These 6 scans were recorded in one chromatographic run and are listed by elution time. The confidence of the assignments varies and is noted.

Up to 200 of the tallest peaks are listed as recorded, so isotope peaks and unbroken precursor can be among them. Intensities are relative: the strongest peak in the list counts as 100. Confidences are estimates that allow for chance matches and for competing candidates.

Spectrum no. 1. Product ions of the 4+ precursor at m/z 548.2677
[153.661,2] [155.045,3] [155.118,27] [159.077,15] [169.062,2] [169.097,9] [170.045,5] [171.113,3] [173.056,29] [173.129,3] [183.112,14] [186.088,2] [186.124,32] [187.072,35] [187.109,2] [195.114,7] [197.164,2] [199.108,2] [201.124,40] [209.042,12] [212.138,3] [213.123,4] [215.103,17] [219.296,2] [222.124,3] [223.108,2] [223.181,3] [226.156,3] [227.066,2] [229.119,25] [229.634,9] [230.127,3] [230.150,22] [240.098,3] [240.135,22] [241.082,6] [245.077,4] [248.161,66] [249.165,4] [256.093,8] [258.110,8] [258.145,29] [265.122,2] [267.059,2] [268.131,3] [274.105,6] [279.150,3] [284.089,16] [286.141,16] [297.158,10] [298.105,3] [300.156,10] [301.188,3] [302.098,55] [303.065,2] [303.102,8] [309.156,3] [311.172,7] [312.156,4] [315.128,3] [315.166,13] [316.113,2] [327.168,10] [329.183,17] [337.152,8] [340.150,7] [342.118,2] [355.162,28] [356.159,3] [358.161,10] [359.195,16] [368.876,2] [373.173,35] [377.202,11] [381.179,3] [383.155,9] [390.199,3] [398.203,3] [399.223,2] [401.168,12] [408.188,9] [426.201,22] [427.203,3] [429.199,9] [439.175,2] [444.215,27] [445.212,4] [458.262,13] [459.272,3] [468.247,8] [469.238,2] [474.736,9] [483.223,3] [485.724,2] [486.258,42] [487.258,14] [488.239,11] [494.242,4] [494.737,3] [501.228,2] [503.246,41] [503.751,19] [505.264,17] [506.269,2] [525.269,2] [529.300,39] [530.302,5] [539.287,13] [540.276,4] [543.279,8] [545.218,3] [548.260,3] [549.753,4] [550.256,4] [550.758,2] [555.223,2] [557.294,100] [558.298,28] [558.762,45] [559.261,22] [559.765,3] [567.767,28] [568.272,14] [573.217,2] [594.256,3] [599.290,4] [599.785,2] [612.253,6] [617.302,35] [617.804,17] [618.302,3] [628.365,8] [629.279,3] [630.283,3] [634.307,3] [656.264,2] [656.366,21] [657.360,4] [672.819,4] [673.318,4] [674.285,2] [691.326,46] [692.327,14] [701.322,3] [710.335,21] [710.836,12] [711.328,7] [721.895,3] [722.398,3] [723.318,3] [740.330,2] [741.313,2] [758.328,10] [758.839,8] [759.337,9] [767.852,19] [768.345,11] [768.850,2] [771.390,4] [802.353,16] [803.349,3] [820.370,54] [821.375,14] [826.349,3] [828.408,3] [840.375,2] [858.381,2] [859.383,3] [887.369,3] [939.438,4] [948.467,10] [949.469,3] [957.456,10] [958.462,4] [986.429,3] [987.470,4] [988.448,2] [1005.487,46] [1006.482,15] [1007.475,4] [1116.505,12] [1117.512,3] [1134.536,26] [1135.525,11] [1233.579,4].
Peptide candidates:
#1 KEDIAVN(deam)GEVEGKEGEQETK 99%
Calculated monoisotopic mass: 2189.0336 Da
Intensity explained: 77%
Bonds covered: 17 of 19
Identified fragments: 557.294 -> b5; 248.161 -> y2; 302.098 -> internal-N(deam)GE; 820.370 -> y7; 1005.487 -> y9; 691.326 -> y6; 558.762 -> y10-H2O++; 486.258 -> b4; 503.246 -> y9++; 201.124 -> internal-DI-CO; 529.300 -> a5; 373.173 -> b3; 617.302 -> y11++; 187.072 -> internal-GE; 186.124 -> internal-GK; 258.145 -> b2; 173.056 -> internal-N(deam)G; 558.298 -> b5 iso1; 355.162 -> b3-H2O; 567.767 -> y10++; 1134.536 -> y10; 229.119 -> internal-DI; 240.135 -> b2-H2O; 559.261 -> y10-H2O++ iso1; 230.150 -> a2; 710.335 -> y13++; 656.366 -> b6; 767.852 -> y14++; 503.751 -> y9++ iso1; 215.103 -> internal-VN(deam); 617.804 -> y11++ iso1; 505.264 -> y4; 284.089 -> internal-N(deam)GE-H2O; 359.195 -> y3-H2O; 286.141 -> internal-AVN(deam); 802.353 -> y7-H2O; 159.077 -> internal-GE-CO; 1006.482 -> y9 iso1; 487.258 -> b4 iso1; 568.272 -> y10++ iso1; 692.327 -> y6 iso1; 821.375 -> y7 iso1; 539.287 -> b5-H2O; 315.166 -> internal-EGK; 458.262 -> a4; 710.836 -> y13++ iso1; 401.168 -> internal-VN(deam)GE; 377.202 -> y3; 488.239 -> y4-NH3; 948.467 -> y8; 957.456 -> b9; 358.161 -> internal-EDI; 297.158 -> internal-EGK-H2O; 300.156 -> internal-DIA; 429.199 -> internal-EDIA; 759.337 -> y14-H2O++ iso1; 474.736 -> y8++; 758.839 -> y14-H2O++; 628.365 -> a6; 468.247 -> b4-H2O; 258.110 -> internal-EQ; 303.102 -> internal-N(deam)GE iso1; 340.150 -> internal-EDI-H2O; 530.302 -> a5 iso1; 672.819 -> y12-H2O++; 939.438 -> b9-H2O; 673.318 -> y12-H2O++ iso1; 958.462 -> b9 iso1; 771.390 -> b7; 249.165 -> y2 iso1; 987.470 -> y9-H2O; 245.077 -> internal-ED; 494.242 -> y9-H2O++; 618.302 -> y11++ iso2; 240.098 -> internal-EQ-H2O; 279.150 -> b5++; 559.765 -> y10-H2O++ iso2; 828.408 -> b8; 494.737 -> y9-NH3++; 298.105 -> internal-EGE-H2O; 171.113 -> internal-AV; 634.307 -> y5; 949.469 -> y8 iso1; 315.128 -> internal-GEQ; 399.223 -> internal-DIAV; 169.062 -> internal-GE-H2O; 506.269 -> y4 iso1; 227.066 -> internal-ED-H2O; 316.113 -> internal-EGE; 187.109 -> internal-VN(deam)-CO

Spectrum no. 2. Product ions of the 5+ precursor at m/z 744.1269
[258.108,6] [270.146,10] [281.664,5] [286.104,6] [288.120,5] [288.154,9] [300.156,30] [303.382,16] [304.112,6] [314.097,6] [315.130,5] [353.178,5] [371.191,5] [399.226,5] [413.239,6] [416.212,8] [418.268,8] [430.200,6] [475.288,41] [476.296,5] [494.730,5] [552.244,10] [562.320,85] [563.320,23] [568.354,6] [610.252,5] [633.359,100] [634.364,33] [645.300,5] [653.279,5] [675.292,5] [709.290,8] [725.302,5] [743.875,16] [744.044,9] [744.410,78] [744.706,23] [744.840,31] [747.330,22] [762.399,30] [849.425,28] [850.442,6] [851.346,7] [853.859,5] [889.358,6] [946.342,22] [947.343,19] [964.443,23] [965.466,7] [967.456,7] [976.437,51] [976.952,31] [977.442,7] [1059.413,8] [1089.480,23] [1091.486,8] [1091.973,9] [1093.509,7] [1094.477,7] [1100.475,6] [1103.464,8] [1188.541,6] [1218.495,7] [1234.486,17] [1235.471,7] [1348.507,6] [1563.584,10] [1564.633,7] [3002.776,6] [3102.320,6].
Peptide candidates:
#1 SLSESQEDEKDDAVDDPESHHSALEDSEASGGLTK via the M+2 peak 80%
#2 SLSESQ(deam)EDEKDDAVDDPESHHSALEDSEASGGLTK via the M+1 peak 10%
Identified fragments (best match): 633.359 -> y7; 562.320 -> y6; 976.437 -> y19++; 475.288 -> y5; 634.364 -> y7 iso1; 762.399 -> y8; 849.425 -> y9; 964.443 -> y10; 563.320 -> y6 iso1; 270.146 -> b3-H2O; 288.154 -> b3; 418.268 -> y4; 416.212 -> y9-H2O++; 709.290 -> b13-NH3++; 1091.486 -> y21++; 1093.509 -> y11; 967.456 -> y19-H2O++; 304.112 -> internal-SES; 258.108 -> internal-QE; 286.104 -> internal-SES-H2O; 281.664 -> y6++; 288.120 -> internal-SEA

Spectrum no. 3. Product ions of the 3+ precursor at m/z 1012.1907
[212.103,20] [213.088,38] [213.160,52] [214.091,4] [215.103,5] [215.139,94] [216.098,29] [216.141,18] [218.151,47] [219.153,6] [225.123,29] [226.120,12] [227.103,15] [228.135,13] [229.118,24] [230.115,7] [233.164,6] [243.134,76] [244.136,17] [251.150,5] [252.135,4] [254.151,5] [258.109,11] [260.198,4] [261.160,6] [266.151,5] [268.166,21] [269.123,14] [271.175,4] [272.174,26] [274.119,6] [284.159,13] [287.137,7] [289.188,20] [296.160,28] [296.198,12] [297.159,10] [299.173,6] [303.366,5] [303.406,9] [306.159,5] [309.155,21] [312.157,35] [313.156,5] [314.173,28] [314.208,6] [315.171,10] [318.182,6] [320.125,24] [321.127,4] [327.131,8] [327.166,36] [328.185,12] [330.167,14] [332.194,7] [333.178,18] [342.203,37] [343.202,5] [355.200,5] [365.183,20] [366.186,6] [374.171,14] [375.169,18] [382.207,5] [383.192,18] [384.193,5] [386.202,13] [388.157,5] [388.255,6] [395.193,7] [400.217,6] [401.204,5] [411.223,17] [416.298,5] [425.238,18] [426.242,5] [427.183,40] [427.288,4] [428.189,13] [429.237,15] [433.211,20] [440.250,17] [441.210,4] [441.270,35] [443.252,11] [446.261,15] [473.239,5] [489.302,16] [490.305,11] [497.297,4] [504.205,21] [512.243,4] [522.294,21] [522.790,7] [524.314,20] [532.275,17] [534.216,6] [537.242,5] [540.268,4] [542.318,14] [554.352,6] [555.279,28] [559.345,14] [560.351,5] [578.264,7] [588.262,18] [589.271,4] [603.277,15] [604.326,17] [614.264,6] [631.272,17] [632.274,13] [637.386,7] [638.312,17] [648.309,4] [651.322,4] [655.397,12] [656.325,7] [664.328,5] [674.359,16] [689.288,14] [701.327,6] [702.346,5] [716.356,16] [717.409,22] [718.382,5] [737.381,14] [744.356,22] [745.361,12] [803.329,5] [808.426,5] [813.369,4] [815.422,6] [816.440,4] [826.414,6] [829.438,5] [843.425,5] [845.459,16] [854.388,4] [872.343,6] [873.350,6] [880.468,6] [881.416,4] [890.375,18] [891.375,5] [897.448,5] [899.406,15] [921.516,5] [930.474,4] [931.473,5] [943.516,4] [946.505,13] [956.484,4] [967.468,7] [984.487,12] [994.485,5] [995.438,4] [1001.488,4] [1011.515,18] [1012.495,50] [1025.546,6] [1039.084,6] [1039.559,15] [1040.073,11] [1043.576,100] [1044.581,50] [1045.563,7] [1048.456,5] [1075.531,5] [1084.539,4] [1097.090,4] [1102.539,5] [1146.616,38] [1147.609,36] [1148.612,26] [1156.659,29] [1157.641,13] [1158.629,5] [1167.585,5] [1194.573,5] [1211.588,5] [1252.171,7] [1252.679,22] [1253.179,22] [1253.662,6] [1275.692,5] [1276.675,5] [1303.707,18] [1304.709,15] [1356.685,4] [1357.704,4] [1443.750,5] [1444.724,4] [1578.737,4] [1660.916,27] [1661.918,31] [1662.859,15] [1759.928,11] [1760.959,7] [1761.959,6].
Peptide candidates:
#1 VILDLTPNYEGQNSWFLPTQIDTVAAK via the M+1 peak 45%
#2 VILDLTPNYEGQN(deam)SWFLPTQIDTVAAK 30%
#3 VILDLTPN(deam)YEGQNSWFLPTQIDTVAAK 20%
#4 VILDLTPNYEGQ(deam)NSWFLPTQIDTVAAK 5%
Identified fragments (best match): 1043.576 -> y10; 213.160 -> b2; 1044.581 -> y10 iso1; 218.151 -> y2; 342.203 -> internal-ILD; 327.166 -> internal-PTQ; 441.270 -> b4; 312.157 -> internal-DLT-H2O; 1156.659 -> y11; 555.279 -> internal-PTQID; 717.409 -> y7; 309.155 -> internal-PTQ-H2O; 504.205 -> internal-PNYE; 522.294 -> y10++; 289.188 -> y3; 1303.707 -> y12; 375.169 -> internal-PNY; 440.250 -> internal-LPTQ; 604.326 -> y6; 489.302 -> y5; 845.459 -> y8; 429.237 -> internal-IDTV; 1304.709 -> y12 iso1; 689.288 -> internal-PNYEGQ; 330.167 -> internal-DLT; 946.505 -> y9; 655.397 -> b6; 443.252 -> internal-LDLT; 656.325 -> internal-PTQIDT; 637.386 -> b6-H2O; 388.255 -> y4; 1025.546 -> y10-H2O; 219.153 -> y2 iso1; 554.352 -> b5; 343.202 -> internal-ILD iso1; 1075.531 -> y19-H2O++; 994.485 -> y18-NH3++; 271.175 -> y3-H2O; 1084.539 -> y19++

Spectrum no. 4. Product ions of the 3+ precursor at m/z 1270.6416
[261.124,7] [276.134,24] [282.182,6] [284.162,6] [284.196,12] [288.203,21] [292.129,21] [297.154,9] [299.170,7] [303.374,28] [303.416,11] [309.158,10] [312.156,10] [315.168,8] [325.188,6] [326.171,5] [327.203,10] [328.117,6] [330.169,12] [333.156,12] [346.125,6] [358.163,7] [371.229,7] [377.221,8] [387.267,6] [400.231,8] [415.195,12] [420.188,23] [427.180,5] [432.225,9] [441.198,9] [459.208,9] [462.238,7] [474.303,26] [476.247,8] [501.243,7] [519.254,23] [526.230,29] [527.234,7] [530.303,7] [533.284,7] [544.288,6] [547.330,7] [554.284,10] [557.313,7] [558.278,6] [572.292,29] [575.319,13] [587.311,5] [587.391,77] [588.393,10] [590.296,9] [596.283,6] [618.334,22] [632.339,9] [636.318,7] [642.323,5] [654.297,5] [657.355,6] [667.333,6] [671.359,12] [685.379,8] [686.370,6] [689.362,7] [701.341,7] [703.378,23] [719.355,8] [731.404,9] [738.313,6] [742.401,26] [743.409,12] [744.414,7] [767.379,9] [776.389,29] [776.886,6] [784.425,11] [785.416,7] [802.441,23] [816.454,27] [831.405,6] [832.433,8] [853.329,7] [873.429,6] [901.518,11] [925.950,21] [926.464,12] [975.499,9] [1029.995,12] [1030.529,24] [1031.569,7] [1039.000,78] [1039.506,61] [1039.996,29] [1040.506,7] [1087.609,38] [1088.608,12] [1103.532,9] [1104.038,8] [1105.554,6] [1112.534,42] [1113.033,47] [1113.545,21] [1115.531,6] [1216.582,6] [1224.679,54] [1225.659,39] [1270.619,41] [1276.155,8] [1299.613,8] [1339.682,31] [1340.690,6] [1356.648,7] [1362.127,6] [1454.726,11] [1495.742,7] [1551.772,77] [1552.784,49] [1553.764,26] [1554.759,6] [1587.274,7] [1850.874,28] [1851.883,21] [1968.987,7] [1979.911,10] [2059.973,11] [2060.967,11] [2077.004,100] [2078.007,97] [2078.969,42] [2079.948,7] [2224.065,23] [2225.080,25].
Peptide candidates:
#1 AVLSGFQVVLEDTLLFPEGGGQPDDHGTINDISVLR via the M+1 peak 99%
Calculated monoisotopic mass: 3807.9319 Da
Intensity explained: 64%
Bonds covered: 21 of 35
Identified fragments: 2077.004 -> y20; 2078.007 -> y20 iso1; 1039.000 -> y20++; 1551.772 -> y14; 587.391 -> y5; 1039.506 -> y20++ iso1; 1224.679 -> y11; 1552.784 -> y14 iso1; 1113.033 -> y21++ iso1; 1112.534 -> y21++; 1087.609 -> y10; 1339.682 -> y12; 776.389 -> y14++; 1850.874 -> y18; 816.454 -> y7; 474.303 -> y4; 1553.764 -> y29++; 2225.080 -> y21 iso1; 276.134 -> internal-FQ; 2224.065 -> y21; 802.441 -> b8; 420.188 -> internal-SGFQ; 703.378 -> b7; 292.129 -> internal-SGF; 925.950 -> y18++; 1851.883 -> y18 iso1; 288.203 -> y2; 575.319 -> b6; 1029.995 -> y20-H2O++; 333.156 -> internal-GFQ; 330.169 -> internal-DTL; 284.196 -> b3; 1088.608 -> y10 iso1; 1454.726 -> y13; 784.425 -> b8-H2O; 901.518 -> b9; 2060.967 -> y20-NH3 iso1; 2059.973 -> y20-NH3; 312.156 -> internal-DTL-H2O; 588.393 -> y5 iso1; 1979.911 -> y19; 327.203 -> internal-QVV; 432.225 -> internal-GFQV; 459.208 -> internal-LEDT; 1103.532 -> y21-H2O++; 767.379 -> y14-H2O++; 719.355 -> y13-NH3++; 1104.038 -> y21-H2O++ iso1; 1276.155 -> y24++; 1495.742 -> y28-NH3++; 785.416 -> b8-NH3; 371.229 -> b4; 358.163 -> internal-LED; 557.313 -> b6-H2O; 1340.690 -> y12 iso1; 387.267 -> y3; 776.886 -> y14++ iso1; 831.405 -> y15-H2O++; 346.125 -> internal-EDT

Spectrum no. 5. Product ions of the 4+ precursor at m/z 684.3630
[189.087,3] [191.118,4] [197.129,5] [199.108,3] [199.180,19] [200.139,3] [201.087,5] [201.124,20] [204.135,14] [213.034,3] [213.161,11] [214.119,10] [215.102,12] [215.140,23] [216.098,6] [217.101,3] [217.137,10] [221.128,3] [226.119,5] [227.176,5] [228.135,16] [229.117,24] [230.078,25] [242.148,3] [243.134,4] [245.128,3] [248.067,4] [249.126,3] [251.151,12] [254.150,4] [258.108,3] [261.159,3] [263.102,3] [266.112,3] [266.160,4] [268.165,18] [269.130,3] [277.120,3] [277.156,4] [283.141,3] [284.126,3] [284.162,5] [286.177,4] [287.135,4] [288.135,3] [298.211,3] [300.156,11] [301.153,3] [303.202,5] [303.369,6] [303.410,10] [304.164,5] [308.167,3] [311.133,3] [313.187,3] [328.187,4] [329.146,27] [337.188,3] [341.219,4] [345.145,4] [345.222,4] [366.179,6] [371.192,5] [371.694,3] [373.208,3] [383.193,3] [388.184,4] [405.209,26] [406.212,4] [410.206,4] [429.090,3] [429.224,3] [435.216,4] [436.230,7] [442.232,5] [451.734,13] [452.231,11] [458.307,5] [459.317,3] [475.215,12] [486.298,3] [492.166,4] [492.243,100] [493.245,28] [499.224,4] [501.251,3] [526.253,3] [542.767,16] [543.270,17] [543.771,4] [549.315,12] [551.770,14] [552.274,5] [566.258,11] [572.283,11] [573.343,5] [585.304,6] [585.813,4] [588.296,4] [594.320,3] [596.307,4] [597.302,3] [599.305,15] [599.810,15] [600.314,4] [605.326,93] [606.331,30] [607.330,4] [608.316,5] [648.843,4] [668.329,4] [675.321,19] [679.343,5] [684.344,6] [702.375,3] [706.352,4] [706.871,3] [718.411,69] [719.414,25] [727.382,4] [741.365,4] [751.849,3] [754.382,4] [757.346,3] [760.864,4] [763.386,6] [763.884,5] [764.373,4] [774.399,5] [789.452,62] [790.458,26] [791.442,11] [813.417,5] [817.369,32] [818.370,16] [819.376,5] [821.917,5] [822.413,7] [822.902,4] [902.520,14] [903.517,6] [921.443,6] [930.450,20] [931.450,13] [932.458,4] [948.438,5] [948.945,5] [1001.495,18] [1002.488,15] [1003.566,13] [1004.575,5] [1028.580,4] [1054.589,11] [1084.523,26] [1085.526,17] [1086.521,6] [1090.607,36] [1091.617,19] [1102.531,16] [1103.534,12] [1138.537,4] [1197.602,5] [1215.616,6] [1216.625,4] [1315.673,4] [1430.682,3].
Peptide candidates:
#1 YGTLHGGMIATLVDNVSTLALISTER via the M+2 peak 80%
#2 YGTLHGGMIATLVDN(deam)VSTLALISTER via the M+1 peak 20%
Identified fragments (best match): 492.243 -> y4; 605.326 -> y5; 718.411 -> y6; 789.452 -> y7; 1090.607 -> y10; 817.369 -> b8; 606.331 -> y5 iso1; 493.245 -> y4 iso1; 329.146 -> internal-VDN; 405.209 -> y3; 790.458 -> y7 iso1; 1084.523 -> b11-H2O; 719.414 -> y6 iso1; 230.078 -> internal-DN; 215.140 -> internal-TL; 201.124 -> internal-IS; 930.450 -> b9; 199.180 -> internal-LI-CO; 1091.617 -> y10 iso1; 1001.495 -> b10; 268.165 -> internal-IAT-H2O; 1085.526 -> b11-H2O iso1; 543.270 -> b11-H2O++ iso1; 818.370 -> b8 iso1; 1102.531 -> b11; 542.767 -> b11-H2O++; 599.810 -> b12-H2O++ iso1; 599.305 -> b12-H2O++; 551.770 -> b11++; 902.520 -> y8; 1003.566 -> y9; 931.450 -> b9 iso1; 251.151 -> internal-LH; 215.102 -> internal-VD; 1103.534 -> b11 iso1; 475.215 -> y4-NH3; 213.161 -> internal-LV; 572.283 -> b5; 214.119 -> internal-NV; 822.413 -> b16++ iso1; 763.386 -> b15-H2O++; 1086.521 -> b11-H2O iso2; 903.517 -> y8 iso1; 1215.616 -> b12; 304.164 -> y2; 819.376 -> b8 iso2; 821.917 -> b16++; 763.884 -> b15-H2O++ iso1; 227.176 -> internal-LI; 1004.575 -> y9 iso1; 442.232 -> internal-LVDN; 1197.602 -> b12-H2O; 197.129 -> internal-TL-H2O; 813.417 -> b16-NH3++; 552.274 -> b11++ iso1; 608.316 -> b12++; 588.296 -> y5-NH3; 1216.625 -> b12 iso1; 287.135 -> y2-NH3; 406.212 -> y3 iso1; 286.177 -> internal-IAT; 932.458 -> b9 iso2; 543.771 -> b11-H2O++ iso2; 388.184 -> y3-NH3; 435.216 -> b4; 706.352 -> b14-H2O++; 648.843 -> b13-H2O++; 600.314 -> b12-H2O++ iso2; 328.187 -> internal-LVD; 607.330 -> y5 iso2; 373.208 -> internal-STLA; 298.211 -> internal-LAL; 501.251 -> b10++; 283.141 -> internal-NVS-H2O; 189.087 -> internal-ST; 301.153 -> internal-NVS

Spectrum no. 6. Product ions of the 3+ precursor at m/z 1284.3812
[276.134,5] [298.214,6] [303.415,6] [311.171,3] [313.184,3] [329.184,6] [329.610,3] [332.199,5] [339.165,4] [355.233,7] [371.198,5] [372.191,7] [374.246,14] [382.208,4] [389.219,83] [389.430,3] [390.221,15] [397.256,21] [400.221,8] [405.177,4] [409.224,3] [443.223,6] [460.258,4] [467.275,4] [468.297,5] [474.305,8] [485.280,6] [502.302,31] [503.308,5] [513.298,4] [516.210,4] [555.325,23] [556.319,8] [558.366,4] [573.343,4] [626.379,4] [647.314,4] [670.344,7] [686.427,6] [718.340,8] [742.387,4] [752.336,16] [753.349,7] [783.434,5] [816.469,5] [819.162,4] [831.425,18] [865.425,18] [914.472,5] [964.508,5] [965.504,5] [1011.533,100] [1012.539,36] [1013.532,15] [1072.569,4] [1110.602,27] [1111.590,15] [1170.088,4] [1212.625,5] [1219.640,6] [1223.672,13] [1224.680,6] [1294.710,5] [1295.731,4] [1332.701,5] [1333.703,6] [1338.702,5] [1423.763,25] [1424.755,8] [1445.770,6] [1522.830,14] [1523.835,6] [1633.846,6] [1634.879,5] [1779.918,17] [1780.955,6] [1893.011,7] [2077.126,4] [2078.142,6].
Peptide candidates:
#1 LQFILAEEQFILSQIALLEQVEALVPMLDSAHIK via the M+1 peak 95%
Calculated monoisotopic mass: 3849.1002 Da
Intensity explained: 71%
Bonds covered: 21 of 33
Identified fragments: 1011.533 -> y9; 389.219 -> b3; 1012.539 -> y9 iso1; 502.302 -> b4; 1110.602 -> y10; 1423.763 -> y13; 555.325 -> y5; 397.256 -> y3; 1779.918 -> y16; 390.221 -> b3 iso1; 374.246 -> internal-FIL; 1522.830 -> y14; 1223.672 -> y11; 474.305 -> a4; 1424.755 -> y13 iso1; 400.221 -> internal-SQIA; 372.191 -> b3-NH3; 1893.011 -> y17; 670.344 -> y6; 485.280 -> b4-NH3; 1523.835 -> y14 iso1; 686.427 -> b6; 2078.142 -> y19 iso1; 1224.680 -> y11 iso1; 298.214 -> internal-ILA; 329.184 -> internal-LSQ; 1219.640 -> b10; 1633.846 -> y15-NH3; 1333.703 -> b11 iso1; 503.308 -> b4 iso1; 276.134 -> internal-QF; 468.297 -> y4; 1294.710 -> y12; 783.434 -> y7; 1332.701 -> b11; 914.472 -> y8; 2077.126 -> y19; 405.177 -> internal-EQF; 1072.569 -> b9; 313.184 -> internal-QIA; 311.171 -> internal-LSQ-H2O

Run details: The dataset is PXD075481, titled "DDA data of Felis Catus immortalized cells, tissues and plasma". Species sampled: Felis catus. Experimental condition: material: brain tissue; health: healthy. Proteolysis: trypsin. MS instrument: Q Exactive HF | fragmentation: HCD.